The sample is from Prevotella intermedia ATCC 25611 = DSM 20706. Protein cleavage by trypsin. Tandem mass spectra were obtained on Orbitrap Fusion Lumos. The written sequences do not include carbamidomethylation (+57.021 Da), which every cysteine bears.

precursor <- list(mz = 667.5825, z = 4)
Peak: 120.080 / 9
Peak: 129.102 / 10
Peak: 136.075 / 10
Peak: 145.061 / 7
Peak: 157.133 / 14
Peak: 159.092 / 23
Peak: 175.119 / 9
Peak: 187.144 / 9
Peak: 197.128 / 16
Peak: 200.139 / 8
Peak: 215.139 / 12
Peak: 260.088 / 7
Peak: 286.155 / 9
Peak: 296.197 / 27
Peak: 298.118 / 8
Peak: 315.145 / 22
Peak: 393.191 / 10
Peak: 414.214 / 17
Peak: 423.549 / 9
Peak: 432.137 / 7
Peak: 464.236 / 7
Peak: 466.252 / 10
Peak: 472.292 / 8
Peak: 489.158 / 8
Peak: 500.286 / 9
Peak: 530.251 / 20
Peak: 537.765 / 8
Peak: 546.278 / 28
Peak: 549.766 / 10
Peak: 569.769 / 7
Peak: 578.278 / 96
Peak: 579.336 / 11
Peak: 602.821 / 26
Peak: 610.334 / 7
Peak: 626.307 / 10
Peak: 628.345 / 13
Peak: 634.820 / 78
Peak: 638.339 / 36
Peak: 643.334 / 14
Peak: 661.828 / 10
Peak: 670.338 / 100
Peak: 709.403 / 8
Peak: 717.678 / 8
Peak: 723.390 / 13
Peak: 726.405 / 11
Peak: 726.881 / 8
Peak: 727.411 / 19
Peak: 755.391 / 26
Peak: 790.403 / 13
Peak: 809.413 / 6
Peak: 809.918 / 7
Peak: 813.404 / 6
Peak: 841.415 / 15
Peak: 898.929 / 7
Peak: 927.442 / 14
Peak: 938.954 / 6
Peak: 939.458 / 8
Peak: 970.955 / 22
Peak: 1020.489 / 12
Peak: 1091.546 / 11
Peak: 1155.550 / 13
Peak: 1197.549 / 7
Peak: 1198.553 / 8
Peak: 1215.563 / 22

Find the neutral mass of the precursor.
2666.301 Da, where the mass equals 4 times (m/z − 1.00728).

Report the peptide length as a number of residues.
Its length is 25 residues.

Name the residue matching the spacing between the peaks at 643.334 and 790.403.
Spacing 147.069 -> phenylalanine (F), residue mass 147.068.

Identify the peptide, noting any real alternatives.
LTVWQVSGDGDGLAIGGNHFIHAM[Oxidation]R (almost certain, 99%)

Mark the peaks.
y1 (175.119) | y3 (393.191) | y4 (530.251) | y5 (643.334) | y6 (790.403) | y7^2+ (464.236) | y9^2+ (549.766) | y10 (1155.550) | y10^2+ (578.278) | y11^2+ (634.820) | y11^3+ (423.549) | y12^2+ (670.338) | y13^2+ (726.881) | y14^2+ (755.391) | y16^2+ (841.415) | y17^2+ (898.929) | y18^2+ (927.442) | y19^2+ (970.955) | y20^2+ (1020.489) | b2 (215.139) | b4 (500.286) | b5 (628.345) | b6 (727.411) | b12 (1215.563) | b19^2+ (939.458) | y4-CH4SO (466.252) | y5-CH4SO (579.336) | y5-NH3 (626.307) | y6-CH4SO (726.405) | y10-CH4SO (1091.546) | y10-CH4SO^2+ (546.278) | y10-NH3^2+ (569.769) | y11-CH4SO^2+ (602.821) | y12-CH4SO^2+ (638.339) | y12-NH3^2+ (661.828) | y14-CH4SO^2+ (723.390) | y16-CH4SO^2+ (809.413) | y19-CH4SO^2+ (938.954) | b2-H2O (197.128) | b3-H2O (296.197) | b5-H2O (610.334) | b6-H2O (709.403) | b12-H2O (1197.549) | a2 (187.144) | a4 (472.292) | internal SG (145.061) | internal SGD (260.088) | internal VW (286.155) | internal WQ (315.145) | internal VWQ (414.214) | Imm-F (120.080) | Imm-W (159.092) | y16-CH4SO^2+ isotope (809.918) | b12-H2O isotope (1198.553)